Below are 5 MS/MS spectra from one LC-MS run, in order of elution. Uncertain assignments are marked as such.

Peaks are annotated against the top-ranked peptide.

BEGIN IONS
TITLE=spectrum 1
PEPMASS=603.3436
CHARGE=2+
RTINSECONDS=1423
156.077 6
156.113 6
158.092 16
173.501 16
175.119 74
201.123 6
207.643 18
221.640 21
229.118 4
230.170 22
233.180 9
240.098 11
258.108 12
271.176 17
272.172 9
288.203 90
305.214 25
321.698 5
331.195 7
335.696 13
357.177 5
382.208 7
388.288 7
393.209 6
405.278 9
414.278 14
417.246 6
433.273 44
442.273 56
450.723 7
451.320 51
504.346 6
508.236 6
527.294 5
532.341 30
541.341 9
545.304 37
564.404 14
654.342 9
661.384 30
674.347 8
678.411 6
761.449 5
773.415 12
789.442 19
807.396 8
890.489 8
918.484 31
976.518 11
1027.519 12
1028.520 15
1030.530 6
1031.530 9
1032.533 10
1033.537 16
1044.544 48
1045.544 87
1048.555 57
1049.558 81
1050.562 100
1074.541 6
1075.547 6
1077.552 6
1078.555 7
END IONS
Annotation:
y1: 175.12
y2: 288.20
y3: 417.25
y4: 545.30
y5: 674.35
y6: 773.42
b1: 433.27
b2: 532.34
b3: 661.38
b4: 789.44
b5: 918.48
y1-NH3: 158.09
y2-NH3: 271.18
y4-H2O: 527.29
a1: 405.28
a2: 504.35
a4: 761.45
a5: 890.49
internal VEQ: 357.18
cleaved tag: 305.21
Rank 1: [TMTpro]-QVEQELR (confidence 0.90)
Elemental formula: C45[13C]7H89N13[15N]2O17 | Precursor error: -0.8 ppm | Explained intensity: 36% | Bonds covered: 6 of 6 | Organism: Rattus norvegicus | Order not shown by the fragments: none

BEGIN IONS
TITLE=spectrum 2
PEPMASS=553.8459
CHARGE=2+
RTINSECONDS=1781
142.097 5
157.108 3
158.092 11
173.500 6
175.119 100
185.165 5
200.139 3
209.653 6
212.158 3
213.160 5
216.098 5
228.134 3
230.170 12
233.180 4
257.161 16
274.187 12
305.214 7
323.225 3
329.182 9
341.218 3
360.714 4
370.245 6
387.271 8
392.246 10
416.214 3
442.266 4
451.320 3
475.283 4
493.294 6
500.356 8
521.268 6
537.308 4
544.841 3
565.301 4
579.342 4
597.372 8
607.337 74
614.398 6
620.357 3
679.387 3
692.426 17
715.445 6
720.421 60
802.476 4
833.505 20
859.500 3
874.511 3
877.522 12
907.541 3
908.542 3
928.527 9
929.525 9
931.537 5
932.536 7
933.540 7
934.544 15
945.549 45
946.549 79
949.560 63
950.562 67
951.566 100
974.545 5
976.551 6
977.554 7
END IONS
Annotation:
y1: 175.12
y2: 274.19
y3: 387.27
y4: 500.36
y5: 614.40
y6: 715.45
b1: 392.25
b2: 493.29
b3: 607.34
b4: 720.42
b5: 833.51
y1-H2O: 157.11
y1-NH3: 158.09
y2-NH3: 257.16
y3-NH3: 370.25
y5-NH3: 597.37
b2-H2O: 475.28
a3: 579.34
a4: 692.43
precursor-H2O^2+: 544.84
internal TNI: 329.18
internal NII: 341.22
internal TNII: 442.27
cleaved tag: 305.21
Rank 1: [TMTpro]-STNIIVR (confidence 0.90)
Elemental formula: C42[13C]7H88N12[15N]2O14 | Precursor error: -0.7 ppm | Explained intensity: 43% | Bonds covered: 6 of 6 | Order not shown by the fragments: none

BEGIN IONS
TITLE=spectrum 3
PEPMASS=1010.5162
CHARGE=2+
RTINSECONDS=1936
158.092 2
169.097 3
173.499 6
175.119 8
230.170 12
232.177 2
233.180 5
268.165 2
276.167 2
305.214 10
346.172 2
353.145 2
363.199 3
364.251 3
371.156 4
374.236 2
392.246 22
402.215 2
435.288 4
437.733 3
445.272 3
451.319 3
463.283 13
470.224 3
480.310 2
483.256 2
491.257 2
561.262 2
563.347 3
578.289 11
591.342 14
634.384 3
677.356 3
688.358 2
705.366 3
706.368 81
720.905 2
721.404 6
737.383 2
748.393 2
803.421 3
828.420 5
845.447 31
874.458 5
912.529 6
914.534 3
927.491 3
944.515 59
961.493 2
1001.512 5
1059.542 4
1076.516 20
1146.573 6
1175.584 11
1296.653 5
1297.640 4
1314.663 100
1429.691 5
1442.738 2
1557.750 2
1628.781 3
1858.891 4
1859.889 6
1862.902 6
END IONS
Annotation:
y1: 175.12
y2: 276.17
y3: 363.20
y4: 491.26
y5: 578.29
y6: 677.36
y7: 748.39
y8: 845.45
y9: 944.52
y10: 1059.54
y11: 1146.57
y13: 1314.66
y14: 1429.69
y15: 1557.75
y16: 1628.78
b1: 392.25
b2: 463.28
b3: 591.34
b4: 706.37
b5: 803.42
b6: 874.46
b7: 961.49
b8: 1076.52
b9: 1175.58
b12: 1442.74
y1-NH3: 158.09
y3-NH3: 346.17
y5-NH3: 561.26
y8-NH3: 828.42
y9-NH3: 927.49
y13-H2O: 1296.65
y13-NH3: 1297.64
b2-H2O: 445.27
b4-H2O: 688.36
a1: 364.25
a2: 435.29
a3: 563.35
precursor-H2O^2+: 1001.51
internal PA: 169.10
internal VPA: 268.17
internal DPAS: 371.16
internal PASDV: 470.22
internal PAVSQ: 483.26
cleaved tag: 305.21
Rank 1: [TMTpro]-SAQDPASDVPAVSQSTR (confidence 0.99)
Elemental formula: C77[13C]7H139N23[15N]2O32 | Precursor error: -0.7 ppm | Explained intensity: 86% | Bonds covered: 16 of 16 | Organism: Rattus norvegicus | Order not shown by the fragments: none

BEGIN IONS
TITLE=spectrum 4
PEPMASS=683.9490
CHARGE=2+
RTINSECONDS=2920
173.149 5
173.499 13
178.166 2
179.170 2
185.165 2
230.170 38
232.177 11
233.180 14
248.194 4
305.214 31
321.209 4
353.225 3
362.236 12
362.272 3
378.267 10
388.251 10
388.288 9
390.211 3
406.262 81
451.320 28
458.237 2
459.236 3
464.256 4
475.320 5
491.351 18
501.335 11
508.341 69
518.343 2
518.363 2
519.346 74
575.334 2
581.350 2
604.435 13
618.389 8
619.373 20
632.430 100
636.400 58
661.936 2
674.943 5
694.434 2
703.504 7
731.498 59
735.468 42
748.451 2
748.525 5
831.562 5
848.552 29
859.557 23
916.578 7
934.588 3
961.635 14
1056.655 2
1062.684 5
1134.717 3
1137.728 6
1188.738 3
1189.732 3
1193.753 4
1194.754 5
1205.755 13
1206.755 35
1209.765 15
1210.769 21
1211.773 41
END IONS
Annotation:
y1: 451.32
y2: 508.34
y3: 636.40
y4: 735.47
y5: 848.55
y6: 961.64
b1: 406.26
b2: 519.35
b3: 632.43
b4: 731.50
b5: 859.56
b6: 916.58
y3-H2O: 618.39
y3-NH3: 619.37
b2-H2O: 501.34
a1: 378.27
a2: 491.35
a3: 604.44
a4: 703.50
a5: 831.56
precursor-H2O^2+: 674.94
cleaved tag: 305.21
Rank 1: [TMTpro]-TLLVQGK[TMTpro] (confidence 0.70)

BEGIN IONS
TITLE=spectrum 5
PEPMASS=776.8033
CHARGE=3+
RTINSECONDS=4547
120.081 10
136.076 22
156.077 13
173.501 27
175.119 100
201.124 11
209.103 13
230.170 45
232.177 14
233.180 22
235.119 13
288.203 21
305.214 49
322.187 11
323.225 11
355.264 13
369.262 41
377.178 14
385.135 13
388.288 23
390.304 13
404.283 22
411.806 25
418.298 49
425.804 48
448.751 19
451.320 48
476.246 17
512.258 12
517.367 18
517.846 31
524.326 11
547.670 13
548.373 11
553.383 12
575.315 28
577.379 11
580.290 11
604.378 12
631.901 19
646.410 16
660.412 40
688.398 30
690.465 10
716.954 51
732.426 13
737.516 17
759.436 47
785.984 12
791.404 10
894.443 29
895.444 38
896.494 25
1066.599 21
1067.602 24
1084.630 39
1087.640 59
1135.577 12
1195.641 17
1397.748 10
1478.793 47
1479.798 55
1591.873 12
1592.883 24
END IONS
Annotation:
y1: 175.12
y3: 377.18
y4: 476.25
y5: 575.32
y6: 688.40
y7: 759.44
y8: 896.49
y8^2+: 448.75
y10: 1066.60
y11: 1195.64
y14: 1478.79
y15: 1591.87
b1: 737.52
b1^2+: 369.26
b2^2+: 425.80
b4^2+: 517.85
b6^2+: 631.90
b7^2+: 660.41
b8^2+: 716.95
internal LHA: 322.19
cleaved tag: 305.21
y10 13C: 1067.60
y14 13C: 1479.80
Rank 1: [TMTpro]-K[TMTpro]LPSVEGLHAIVVSDR (confidence 0.99)
Elemental formula: C92[13C]14H180N24[15N]4O29 | Precursor error: +2.5 ppm | Explained intensity: 49% | Bonds covered: 13 of 15 | Organism: Rattus norvegicus | Order not shown by the fragments: P3-S4, S14-D15

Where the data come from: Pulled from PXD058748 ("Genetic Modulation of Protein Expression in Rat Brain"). The sample was prepared from Rattus norvegicus. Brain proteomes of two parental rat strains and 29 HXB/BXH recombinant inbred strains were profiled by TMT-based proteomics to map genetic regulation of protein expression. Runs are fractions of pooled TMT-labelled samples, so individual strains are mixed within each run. Sample conditions: material: whole brain. Protease for the digest: trypsin. Precursors were fragmented using HCD; instrument: Orbitrap Fusion.